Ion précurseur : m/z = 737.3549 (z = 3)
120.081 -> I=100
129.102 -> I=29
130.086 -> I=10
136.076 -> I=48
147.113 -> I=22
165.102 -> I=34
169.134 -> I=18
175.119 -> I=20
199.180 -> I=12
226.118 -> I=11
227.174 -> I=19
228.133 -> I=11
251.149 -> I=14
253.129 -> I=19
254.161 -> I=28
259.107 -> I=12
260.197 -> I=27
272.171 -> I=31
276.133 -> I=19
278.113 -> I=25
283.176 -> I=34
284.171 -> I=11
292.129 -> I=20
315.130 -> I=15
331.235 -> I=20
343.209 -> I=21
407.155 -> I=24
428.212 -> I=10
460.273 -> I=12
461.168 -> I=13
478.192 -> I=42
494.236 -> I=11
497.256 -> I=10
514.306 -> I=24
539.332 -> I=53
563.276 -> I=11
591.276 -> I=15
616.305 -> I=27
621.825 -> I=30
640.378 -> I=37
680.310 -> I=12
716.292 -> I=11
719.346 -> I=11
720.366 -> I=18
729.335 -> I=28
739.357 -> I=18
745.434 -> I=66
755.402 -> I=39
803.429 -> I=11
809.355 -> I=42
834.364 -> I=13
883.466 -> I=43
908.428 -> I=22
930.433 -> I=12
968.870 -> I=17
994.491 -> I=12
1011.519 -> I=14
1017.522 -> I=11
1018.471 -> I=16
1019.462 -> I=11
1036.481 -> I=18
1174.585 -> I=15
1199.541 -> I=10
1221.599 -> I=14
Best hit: LHQDWEVQYQQDTPVAPR
Assignment confidence: strong
Elemental formula: C98H144N28O31; Calculated mass: 2209.0552 Da; Intensity explained: 38%; From protein: Protein YIF1B (YIF1B, Q5BJH7); Protein positions: 132-149; Peptide ends: one end was not made by the enzyme; Residues whose order the peaks leave open: L1-H2, Q3-D4, P14-V15
Interpreted peaks:
y1: 175.119
y2: 272.171
y3: 343.209
y5: 539.332
y6: 640.378
y7: 755.402
y8: 883.466
y9: 1011.519
y10: 1174.585
b2: 251.149
b4: 494.236
b5: 680.310
b6: 809.355
b7: 908.428
b8: 1036.481
b9: 1199.541
b17(2+): 1018.471
y2-18: 254.161
y9-17: 994.491
y9-18(2+): 497.256
b8-17: 1019.462
b9-18(2+): 591.276
immonium Y: 136.076

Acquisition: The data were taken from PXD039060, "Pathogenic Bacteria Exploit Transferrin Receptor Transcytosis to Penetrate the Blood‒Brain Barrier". The sample material stems from Homo sapiens. The study asks how meningitis-causing bacteria (NMEC, GBS and SPN) cross the blood-brain barrier, testing whether bacteria-containing vesicles fuse with transferrin receptor vesicles to allow transcytosis in human brain microvascular endothelial cells. Bacteria-containing vesicles were isolated magnetically from infected cells for proteomic analysis. Sample details: strain: HBMEC (human brain microvascular endothelial cells). Protein cleavage by trypsin. How were the spectra acquired? On Q Exactive HF, using HCD.